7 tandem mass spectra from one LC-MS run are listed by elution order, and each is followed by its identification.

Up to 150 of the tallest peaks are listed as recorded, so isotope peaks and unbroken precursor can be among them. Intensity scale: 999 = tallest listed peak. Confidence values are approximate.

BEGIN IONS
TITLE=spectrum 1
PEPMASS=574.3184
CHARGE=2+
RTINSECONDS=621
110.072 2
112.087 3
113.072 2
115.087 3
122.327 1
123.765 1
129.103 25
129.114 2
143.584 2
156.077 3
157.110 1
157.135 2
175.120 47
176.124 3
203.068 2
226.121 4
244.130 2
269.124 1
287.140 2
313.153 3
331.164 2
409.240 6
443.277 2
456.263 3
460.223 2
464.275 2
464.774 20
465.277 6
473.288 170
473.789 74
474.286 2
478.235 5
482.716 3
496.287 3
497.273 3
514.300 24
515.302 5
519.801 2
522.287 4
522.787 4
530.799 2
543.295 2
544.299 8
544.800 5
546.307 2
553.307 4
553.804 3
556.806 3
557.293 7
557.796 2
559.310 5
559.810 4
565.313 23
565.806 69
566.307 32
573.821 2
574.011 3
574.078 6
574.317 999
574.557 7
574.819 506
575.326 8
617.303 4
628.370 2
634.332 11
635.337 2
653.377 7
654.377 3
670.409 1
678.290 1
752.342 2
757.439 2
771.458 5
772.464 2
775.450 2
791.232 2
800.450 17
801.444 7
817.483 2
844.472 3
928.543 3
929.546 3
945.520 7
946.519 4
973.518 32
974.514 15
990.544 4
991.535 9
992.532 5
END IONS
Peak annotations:
y(1) +R	175.120
y(4) +PIE	514.300
y(5) +R	670.409
y(6) +F	817.483
y(6) 2+	409.240
y(7) 2+ +K	473.288
y(8) 2+ +D	530.799
b(2) +SD	203.068
b(3) +K	331.164
b(4) +F	478.235
b(5) +R	634.332
b(7) +PI	844.472
b(8) +E	973.518
y(1)-H2O	157.110
y(2)-NH3	287.140
y(4)-H2O	496.287
y(4)-NH3	497.273
y(5)-NH3	653.377
y(6)-NH3	800.450
y(7)-NH3	928.543
y(7)-NH3 2+	464.774
y(8)-NH3 2+	522.287
b(3)-H2O	313.153
b(4)-H2O	460.223
b(5)-NH3	617.303
a(8)	945.520
prec-H2O 2+	565.313
prec-NH3 2+	565.806
prec 2+	574.317
int. DK	244.130
Imm-R-NH3	112.087
Imm-R	129.114
y(1) isotope	176.124
y(7)-NH3 2+ isotope	465.277
y(7) 2+ isotope	473.789
y(7) 2+ 2nd isotope	474.286
y(4) isotope	515.302
y(8)-NH3 2+ isotope	522.787
prec-NH3 2+ isotope	566.307
prec 2+ isotope	574.819
prec 2+ 2nd isotope	575.326
b(5) isotope	635.337
y(5)-NH3 isotope	654.377
a(8) isotope	946.519
b(8) isotope	974.514
Leading candidate: SDKFRPIER (very high, 99%)
Share of listed intensity explained: 93% | Backbone bonds with an ion: 7 of 8

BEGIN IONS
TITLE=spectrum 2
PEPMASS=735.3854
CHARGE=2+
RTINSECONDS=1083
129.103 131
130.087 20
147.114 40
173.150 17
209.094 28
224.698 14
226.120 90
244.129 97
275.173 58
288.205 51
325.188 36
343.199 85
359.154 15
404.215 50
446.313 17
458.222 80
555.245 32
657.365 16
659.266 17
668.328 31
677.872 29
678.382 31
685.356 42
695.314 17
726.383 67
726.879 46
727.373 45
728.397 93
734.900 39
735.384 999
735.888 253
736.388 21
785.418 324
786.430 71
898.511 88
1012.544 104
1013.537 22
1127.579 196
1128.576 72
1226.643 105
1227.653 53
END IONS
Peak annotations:
y(1) +K	147.114
y(3) +GA	275.173
y(4) +E	404.215
y(7) +PNL	728.397
y(8) +G	785.418
y(9) +L	898.511
y(10) +N	1012.544
y(11) +D	1127.579
y(12) +V	1226.643
y(13) 2+ +K	677.872
b(2) +DK	244.129
b(3) +V	343.199
b(4) +D	458.222
b(6) +NL	685.356
y(1)-H2O	129.103
y(1)-NH3	130.087
b(2)-H2O	226.120
b(3)-H2O	325.188
b(5)-NH3	555.245
b(6)-NH3	668.328
prec-H2O 2+	726.383
prec 2+	735.384
prec-H2O 2+ isotope	726.879
prec 2+ isotope	735.888
prec 2+ 2nd isotope	736.388
y(11) isotope	1128.576
y(12) isotope	1227.653
Leading candidate: DKVDNLGPNLEGAK (very high, 99%)
Share of listed intensity explained: 89% | Backbone bonds with an ion: 10 of 13

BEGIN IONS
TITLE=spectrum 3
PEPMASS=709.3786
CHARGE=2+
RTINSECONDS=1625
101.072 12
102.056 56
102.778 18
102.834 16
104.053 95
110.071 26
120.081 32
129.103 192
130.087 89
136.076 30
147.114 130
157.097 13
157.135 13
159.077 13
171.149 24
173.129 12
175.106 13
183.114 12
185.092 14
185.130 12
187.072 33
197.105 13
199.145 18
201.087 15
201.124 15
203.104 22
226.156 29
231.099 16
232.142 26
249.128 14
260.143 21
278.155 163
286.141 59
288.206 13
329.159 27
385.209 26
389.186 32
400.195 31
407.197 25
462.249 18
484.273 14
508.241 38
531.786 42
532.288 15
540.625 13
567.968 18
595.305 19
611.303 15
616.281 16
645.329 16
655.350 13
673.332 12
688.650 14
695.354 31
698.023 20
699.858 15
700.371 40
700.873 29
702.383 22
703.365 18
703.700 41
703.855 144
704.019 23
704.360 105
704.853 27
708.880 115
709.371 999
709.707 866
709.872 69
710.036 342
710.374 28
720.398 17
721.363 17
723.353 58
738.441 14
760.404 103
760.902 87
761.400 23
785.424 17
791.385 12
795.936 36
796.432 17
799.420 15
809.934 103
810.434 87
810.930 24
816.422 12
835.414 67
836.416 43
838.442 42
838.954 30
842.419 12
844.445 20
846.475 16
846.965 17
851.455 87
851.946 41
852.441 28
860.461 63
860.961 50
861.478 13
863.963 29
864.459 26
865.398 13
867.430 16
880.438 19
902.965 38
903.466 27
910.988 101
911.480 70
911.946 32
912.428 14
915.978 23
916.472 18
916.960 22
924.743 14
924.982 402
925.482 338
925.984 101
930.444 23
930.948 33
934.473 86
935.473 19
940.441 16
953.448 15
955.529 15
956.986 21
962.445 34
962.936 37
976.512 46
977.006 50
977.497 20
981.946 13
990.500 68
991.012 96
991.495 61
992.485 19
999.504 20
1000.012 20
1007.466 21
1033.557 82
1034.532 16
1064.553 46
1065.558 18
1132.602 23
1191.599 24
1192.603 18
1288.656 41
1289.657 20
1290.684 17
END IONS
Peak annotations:
y(6)	721.363
y(7) +N	835.414
y(8) +V	934.473
y(9) +V	1033.557
y(10) +V	1132.602
b(2) +GE	187.072
b(3) +V	286.141
b(4) +V	385.209
b(5) +V	484.273
y(6)-H2O	703.365
a(2)	159.077
prec-H2O 2+	700.371
Imm-E	102.056
Imm-F	120.081
prec-H2O 2+ isotope	700.873
y(7) isotope	836.416
y(8) isotope	935.473
Leading candidate: GEVVVVNENFGVR (high, 90%)
Share of listed intensity explained: 8% | Backbone bonds with an ion: 6 of 12

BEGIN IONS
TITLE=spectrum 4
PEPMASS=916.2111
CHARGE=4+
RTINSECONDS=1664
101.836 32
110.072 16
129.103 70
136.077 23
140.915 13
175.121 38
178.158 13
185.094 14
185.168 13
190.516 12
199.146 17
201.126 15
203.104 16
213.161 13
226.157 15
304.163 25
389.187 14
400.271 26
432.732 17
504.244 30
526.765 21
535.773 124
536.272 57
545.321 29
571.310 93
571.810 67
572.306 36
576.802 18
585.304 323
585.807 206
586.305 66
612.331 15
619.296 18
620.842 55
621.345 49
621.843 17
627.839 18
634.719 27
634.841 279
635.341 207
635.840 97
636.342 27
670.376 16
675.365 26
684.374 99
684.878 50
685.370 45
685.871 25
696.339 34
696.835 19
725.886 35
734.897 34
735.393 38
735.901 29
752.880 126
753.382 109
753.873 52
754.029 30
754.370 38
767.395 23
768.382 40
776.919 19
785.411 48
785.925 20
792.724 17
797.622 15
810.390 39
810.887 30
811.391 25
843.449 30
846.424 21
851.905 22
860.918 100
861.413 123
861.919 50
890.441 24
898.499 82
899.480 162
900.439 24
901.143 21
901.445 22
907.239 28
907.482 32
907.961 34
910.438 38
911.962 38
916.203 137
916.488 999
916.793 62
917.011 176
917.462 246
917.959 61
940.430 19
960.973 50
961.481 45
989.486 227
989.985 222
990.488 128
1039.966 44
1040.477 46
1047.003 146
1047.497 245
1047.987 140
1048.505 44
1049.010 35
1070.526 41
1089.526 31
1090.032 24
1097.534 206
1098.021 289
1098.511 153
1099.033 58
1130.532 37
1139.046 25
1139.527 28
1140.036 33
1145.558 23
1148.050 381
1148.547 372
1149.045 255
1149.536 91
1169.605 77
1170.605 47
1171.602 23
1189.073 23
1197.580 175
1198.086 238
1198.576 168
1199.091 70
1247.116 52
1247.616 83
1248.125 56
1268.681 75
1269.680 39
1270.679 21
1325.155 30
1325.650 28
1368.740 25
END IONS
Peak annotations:
y(1) +R	175.121
y(2) +E	304.163
y(4) +AE	504.244
y(11) 2+	696.339
y(12) 2+ +I	752.880
y(13) 2+ +D	810.390
y(14) 2+ +T	860.918
y(16) 2+ +SI	960.973
y(17) 2+ +G	989.486
y(18) 2+ +D	1047.003
y(19) 2+ +T	1097.534
y(20) 2+ +T	1148.050
y(21) 2+ +V	1197.580
y(22) 2+ +V	1247.116
y(24) 2+ +GV	1325.155
y(31) 3+	1145.558
b(10)	1070.526
b(10) 2+	535.773
b(11) +V	1169.605
b(11) 2+	585.304
b(12) +V	1268.681
b(12) 2+	634.841
b(13) 2+ +V	684.374
b(14) 2+ +T	734.897
b(15) 2+ +T	785.411
y(14)-H2O 2+	851.905
y(20)-H2O 2+	1139.046
y(20)-NH3 2+	1139.527
y(21)-NH3 2+	1189.073
b(8)-H2O 2+	432.732
b(10)-H2O 2+	526.765
b(11)-NH3 2+	576.802
b(13)-H2O 2+	675.365
b(14)-H2O 2+	725.886
b(15)-NH3 2+	776.919
prec-NH3 4+	911.962
int. TT-H2O	185.094
int. VI-CO	185.168
int. VV	199.146
int. VT	201.126
int. TT	203.104
int. VI	213.161
int. TMGV	389.187
Imm-H	110.072
Imm-Y	136.077
b(10) 2+ isotope	536.272
b(11) 2+ isotope	585.807
b(11) 2+ 2nd isotope	586.305
b(12) 2+ isotope	635.341
b(12) 2+ 2nd isotope	635.840
b(12) 2+ 3rd isotope	636.342
b(13) 2+ isotope	684.878
y(11) 2+ isotope	696.835
b(14) 2+ isotope	735.393
b(14) 2+ 2nd isotope	735.901
y(12) 2+ isotope	753.382
y(13) 2+ isotope	810.887
y(13) 2+ 2nd isotope	811.391
y(14) 2+ isotope	861.413
y(14) 2+ 2nd isotope	861.919
y(16) 2+ isotope	961.481
y(17) 2+ isotope	989.985
y(17) 2+ 2nd isotope	990.488
y(18) 2+ isotope	1047.497
y(20)-NH3 2+ isotope	1140.036
y(20) 2+ isotope	1148.547
y(20) 2+ 2nd isotope	1149.045
b(11) isotope	1170.605
b(11) 2nd isotope	1171.602
y(21) 2+ isotope	1198.086
y(22) 2+ isotope	1247.616
y(22) 2+ 2nd isotope	1248.125
b(12) isotope	1269.680
b(12) 2nd isotope	1270.679
y(24) 2+ isotope	1325.650
Leading candidate: KVITDHSTMGVVVTTDGSITDIPRENYVEAEER (very high, 99%)
Share of listed intensity explained: 58% | Backbone bonds with an ion: 17 of 32

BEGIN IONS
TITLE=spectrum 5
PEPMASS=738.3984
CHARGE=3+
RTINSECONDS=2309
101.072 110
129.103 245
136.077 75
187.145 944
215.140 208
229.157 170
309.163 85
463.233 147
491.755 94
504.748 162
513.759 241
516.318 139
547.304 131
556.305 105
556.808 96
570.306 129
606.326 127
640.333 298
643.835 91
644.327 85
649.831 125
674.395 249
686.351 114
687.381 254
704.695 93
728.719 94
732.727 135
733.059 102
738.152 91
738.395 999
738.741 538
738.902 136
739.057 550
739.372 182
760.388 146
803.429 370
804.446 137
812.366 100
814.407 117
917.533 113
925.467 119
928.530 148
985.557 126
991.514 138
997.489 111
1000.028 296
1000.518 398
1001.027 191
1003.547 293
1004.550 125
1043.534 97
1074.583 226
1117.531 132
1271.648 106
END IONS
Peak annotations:
y(5)	516.318
y(7) +SA	674.395
y(8) +E	803.429
y(10) +SL	1003.547
y(11) +A	1074.583
y(19) 2+	1000.028
b(2) +TI	215.140
b(8)	925.467
b(8) 2+	463.233
b(9) 2+ +T	513.759
b(10) 2+ +L	570.306
y(1)-H2O	129.103
y(10)-H2O	985.557
y(19)-NH3 2+	991.514
b(9)-H2O 2+	504.748
b(12)-H2O 2+	640.333
a(2)	187.145
prec-NH3 3+	732.727
prec 3+	738.395
Imm-Q	101.072
prec-NH3 3+ isotope	733.059
y(10) isotope	1004.550
Leading candidate: TIGEKMHQTLASLESAAANLK (high, 90%)
Share of listed intensity explained: 54% | Backbone bonds with an ion: 8 of 20

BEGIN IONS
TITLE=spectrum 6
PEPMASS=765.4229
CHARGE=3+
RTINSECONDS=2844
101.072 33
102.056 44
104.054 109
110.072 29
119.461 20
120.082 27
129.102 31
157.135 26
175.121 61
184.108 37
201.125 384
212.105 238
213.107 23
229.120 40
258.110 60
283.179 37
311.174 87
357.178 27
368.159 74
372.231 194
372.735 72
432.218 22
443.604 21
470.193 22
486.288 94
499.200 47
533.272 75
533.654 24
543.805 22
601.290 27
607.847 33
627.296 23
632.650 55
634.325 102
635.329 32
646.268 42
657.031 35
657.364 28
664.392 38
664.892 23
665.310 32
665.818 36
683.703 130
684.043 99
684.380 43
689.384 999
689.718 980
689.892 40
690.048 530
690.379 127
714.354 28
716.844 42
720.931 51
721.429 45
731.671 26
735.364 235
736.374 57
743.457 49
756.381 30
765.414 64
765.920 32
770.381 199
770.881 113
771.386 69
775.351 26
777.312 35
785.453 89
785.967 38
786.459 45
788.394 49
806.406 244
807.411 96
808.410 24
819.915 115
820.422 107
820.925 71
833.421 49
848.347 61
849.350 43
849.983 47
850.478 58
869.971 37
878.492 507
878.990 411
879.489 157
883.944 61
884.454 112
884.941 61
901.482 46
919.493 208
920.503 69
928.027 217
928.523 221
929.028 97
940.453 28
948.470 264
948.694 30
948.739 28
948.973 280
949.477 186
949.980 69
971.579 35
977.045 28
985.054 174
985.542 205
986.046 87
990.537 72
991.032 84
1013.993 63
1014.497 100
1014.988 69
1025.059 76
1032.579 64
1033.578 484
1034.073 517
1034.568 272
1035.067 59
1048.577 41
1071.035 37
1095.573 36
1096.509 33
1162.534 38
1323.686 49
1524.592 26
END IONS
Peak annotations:
y(1) +R	175.121
y(6)	743.457
y(6) 2+	372.231
y(8) +LD	971.579
y(8) 2+	486.288
y(9) 2+ +D	543.805
y(10) 2+ +K	607.847
y(11) 2+ +L	664.392
y(12) 2+ +I	720.931
y(13) 2+ +E	785.453
y(14) 2+ +E	849.983
y(15) 2+ +G	878.492
y(16) 2+ +V	928.027
y(17) 2+ +N	985.054
y(17) 3+	657.031
y(18) 2+ +P	1033.578
y(18) 3+	689.384
b(2) +DI	229.120
b(12)	1323.686
y(15)-NH3 2+	869.971
y(16)-NH3 2+	919.493
y(18)-NH3 2+	1025.059
a(2)	201.125
int. PNV	311.174
Imm-E	102.056
y(6) 2+ isotope	372.735
y(17) 3+ isotope	657.364
y(11) 2+ isotope	664.892
y(18) 3+ isotope	689.718
y(18) 3+ 2nd isotope	690.048
y(18) 3+ 3rd isotope	690.379
y(12) 2+ isotope	721.429
y(14) 2+ isotope	850.478
y(15) 2+ isotope	878.990
y(15) 2+ 2nd isotope	879.489
y(16) 2+ isotope	928.523
y(16) 2+ 2nd isotope	929.028
y(18) 2+ isotope	1034.073
y(18) 2+ 2nd isotope	1034.568
y(18) 2+ 3rd isotope	1035.067
Leading candidate: DIPNVGEEILKDLDERGIIR (very high, 99%)
Share of listed intensity explained: 57% | Backbone bonds with an ion: 13 of 19

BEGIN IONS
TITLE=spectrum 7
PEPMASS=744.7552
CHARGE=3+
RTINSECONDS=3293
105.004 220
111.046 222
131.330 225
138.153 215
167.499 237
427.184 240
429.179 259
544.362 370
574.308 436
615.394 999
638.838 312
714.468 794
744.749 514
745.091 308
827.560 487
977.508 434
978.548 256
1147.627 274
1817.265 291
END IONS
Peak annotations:
y(5)	544.362
y(6) +A	615.394
y(7) +V	714.468
y(8) +I	827.560
b(9)	977.508
b(11) +VA	1147.627
b(11) 2+	574.308
b(12) 2+ +E	638.838
Leading candidate: EAQLHVALDVAEEIVAALRGK (high, 90%)
Share of listed intensity explained: 58% | Backbone bonds with an ion: 7 of 20

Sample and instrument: The sample was prepared from Desulfofundulus sp. TPOSR. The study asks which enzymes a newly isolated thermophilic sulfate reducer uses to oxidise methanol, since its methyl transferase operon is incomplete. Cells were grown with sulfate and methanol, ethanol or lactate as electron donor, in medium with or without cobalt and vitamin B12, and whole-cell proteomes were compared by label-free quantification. Sample details: strain: TPOSR (DSM 110707); genome: GCF_011393055.1; material: cells; treatment: methanol (20 mM) as electron donor; time: mid-exponential phase. Proteins were digested with trypsin. Run on Orbitrap Exploris 480, fragmented with HCD.